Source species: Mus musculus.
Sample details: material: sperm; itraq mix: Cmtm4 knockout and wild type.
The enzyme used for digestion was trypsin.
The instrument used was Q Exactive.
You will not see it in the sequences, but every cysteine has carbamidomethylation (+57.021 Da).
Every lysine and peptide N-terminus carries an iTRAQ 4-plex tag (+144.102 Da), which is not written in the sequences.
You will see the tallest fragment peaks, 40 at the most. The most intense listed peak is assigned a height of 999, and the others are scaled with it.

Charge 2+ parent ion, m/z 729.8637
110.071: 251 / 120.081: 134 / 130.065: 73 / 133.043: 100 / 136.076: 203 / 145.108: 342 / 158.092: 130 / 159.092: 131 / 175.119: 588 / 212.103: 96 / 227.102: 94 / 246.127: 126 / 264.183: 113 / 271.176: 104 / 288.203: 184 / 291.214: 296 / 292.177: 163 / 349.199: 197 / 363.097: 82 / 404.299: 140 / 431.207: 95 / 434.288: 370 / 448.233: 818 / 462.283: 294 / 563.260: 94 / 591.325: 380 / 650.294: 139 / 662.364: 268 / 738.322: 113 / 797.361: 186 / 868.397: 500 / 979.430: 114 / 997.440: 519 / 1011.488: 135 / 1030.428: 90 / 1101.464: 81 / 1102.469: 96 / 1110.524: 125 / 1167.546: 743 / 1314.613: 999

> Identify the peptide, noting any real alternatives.
1. FGIEAFSDCLR [confident]

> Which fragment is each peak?
175.119: y(1)
288.203: y(2)
448.233: y(3)
563.260: y(4)
650.294: y(5)
797.361: y(6)
868.397: y(7)
997.440: y(8)
1110.524: y(9)
1167.546: y(10)
292.177: b(1)
349.199: b(2)
462.283: b(3)
591.325: b(4)
662.364: b(5)
1011.488: b(8)
158.092: y(1)-NH3
271.176: y(2)-NH3
431.207: y(3)-NH3
979.430: y(8)-H2O
264.183: a(1)
434.288: a(3)
363.097: internal SDC
120.081: imm F
133.043: imm C(cam)
145.108: cleaved tag